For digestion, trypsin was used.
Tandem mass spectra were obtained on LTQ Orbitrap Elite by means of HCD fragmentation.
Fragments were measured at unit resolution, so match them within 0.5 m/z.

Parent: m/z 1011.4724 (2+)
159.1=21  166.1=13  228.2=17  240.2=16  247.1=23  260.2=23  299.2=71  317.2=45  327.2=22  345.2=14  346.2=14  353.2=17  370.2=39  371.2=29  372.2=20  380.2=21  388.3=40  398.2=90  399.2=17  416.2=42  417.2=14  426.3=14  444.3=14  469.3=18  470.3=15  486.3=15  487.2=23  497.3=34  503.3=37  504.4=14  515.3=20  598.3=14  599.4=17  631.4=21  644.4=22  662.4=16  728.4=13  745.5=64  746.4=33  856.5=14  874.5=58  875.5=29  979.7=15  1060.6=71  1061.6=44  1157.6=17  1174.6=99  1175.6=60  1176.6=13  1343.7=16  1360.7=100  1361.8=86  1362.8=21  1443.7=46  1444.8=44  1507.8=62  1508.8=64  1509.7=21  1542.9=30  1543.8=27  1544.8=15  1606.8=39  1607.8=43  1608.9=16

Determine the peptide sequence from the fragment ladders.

Neutral mass 2020.930 Da (precursor m/z 1011.4724, 2+).

Start at 19.018 (water plus a proton) and follow the y series from the C-terminus:
y2 260.2: +241.2 = possibly K/Q + L/I
y3 388.3: +128.1 = K/Q
y4 503.3: +115.0 = D
y5 631.4: +128.1 = K/Q
y6 745.5: +114.1 = N
y7 874.5: +129.0 = E
y8 1060.6: +186.1 = W
y9 1174.6: +114.0 = N
y10 1360.7: +186.1 = W
y11 1507.8: +147.1 = a mass that would fit F, or M(+15.99)
y12 1606.8: +99.0 = V
Delta (MH+ - last y): 415.1 = an open gap

Series: b; read from: N-terminus; start: a proton (1.007):
b 317.2: +316.2 = an open gap
b 416.2: +99.0 = V
b 515.3: +99.1 = V
b 662.4: +147.1 = a mass that would fit F, or M(+15.99)

Result: <gap 316.2>VV<gap 147.1>WNWEN(K/Q)D(K/Q)<gap 241.2>, incomplete where a mass is shown.

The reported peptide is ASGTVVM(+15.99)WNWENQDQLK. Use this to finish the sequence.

Gap 316.2 -> ASGT (316.138)
Gap 147.1 -> M(+15.99) (147.035)
Gap 241.2 -> LK (241.179)
Its calculated mass is 2020.931 Da, and the precursor gives 2020.930.

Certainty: very high
Assignments:
mz,ion
1360.7,y10
1174.6,y9
398.2,b5-H2O
1361.8,y10 iso1
299.2,b4-H2O
1060.6,y8
745.5,y6
1508.8,y11 iso1
1507.8,y11
1175.6,y9 iso1
874.5,y7
317.2,b4
1061.6,y8 iso1
1607.8,y12 iso1
416.2,b5
388.3,y3
1606.8,y12
370.2,y3-H2O
503.3,y4
497.3,b6-H2O
746.4,y6 iso1
875.5,y7 iso1
260.2,y2
644.4,b7-H2O
631.4,y5
515.3,b6
1157.6,y9-NH3
399.2,b5-H2O iso1
1343.7,y10-NH3
662.4,b7
486.3,y4-NH3
504.4,y4 iso1
856.5,y7-H2O
417.2,b5 iso1
728.4,y6-NH3